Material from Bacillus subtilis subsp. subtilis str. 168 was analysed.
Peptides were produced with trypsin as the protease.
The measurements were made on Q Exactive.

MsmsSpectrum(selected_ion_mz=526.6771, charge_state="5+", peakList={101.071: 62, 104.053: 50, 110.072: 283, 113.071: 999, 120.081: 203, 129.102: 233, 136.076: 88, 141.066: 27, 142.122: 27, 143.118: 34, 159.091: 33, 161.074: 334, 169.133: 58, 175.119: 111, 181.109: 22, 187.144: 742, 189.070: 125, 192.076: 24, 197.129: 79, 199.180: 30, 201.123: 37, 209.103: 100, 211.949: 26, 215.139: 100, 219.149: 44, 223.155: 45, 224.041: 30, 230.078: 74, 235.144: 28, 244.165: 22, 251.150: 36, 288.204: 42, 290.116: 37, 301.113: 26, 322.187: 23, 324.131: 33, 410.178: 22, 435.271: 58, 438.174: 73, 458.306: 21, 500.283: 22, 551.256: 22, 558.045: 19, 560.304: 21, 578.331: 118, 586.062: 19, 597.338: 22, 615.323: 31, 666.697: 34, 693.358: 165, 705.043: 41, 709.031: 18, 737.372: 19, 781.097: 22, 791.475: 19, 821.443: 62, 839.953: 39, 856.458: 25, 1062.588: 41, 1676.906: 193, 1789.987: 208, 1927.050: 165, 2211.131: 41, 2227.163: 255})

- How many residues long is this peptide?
  Peptide length = 22 residues.

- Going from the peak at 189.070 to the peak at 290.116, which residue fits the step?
  The observed gap, 101.046, agrees with the residue mass of threonine (T), 101.048.

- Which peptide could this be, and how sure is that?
  1. GMTLNDAHIFVRPDQIKDE(me)FIR [0.90]

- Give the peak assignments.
  y1 (175.119); y2 (288.204); y3 (435.271); y4 (578.331); y5 (693.358); y6 (821.443); y8 (1062.588); y13 (1676.906); y14 (1789.987); y14+++ (597.338); y15 (1927.050); y16+++ (666.697); y17+++ (705.043); y18 (2227.163); b2 (189.070); b3 (290.116); a2 (161.074); internal AH-CO (181.109); internal TL-CO (187.144); internal TL-H2O (197.129); internal AH (209.103); internal TL (215.139); internal HI-CO (223.155); internal ND (230.078); internal HI (251.150); internal NDA (301.113); internal AHI (322.187); internal DAH (324.131); internal NDAH (438.174); imm. Q (101.071); imm. M (104.053); imm. H (110.072); imm. F (120.081)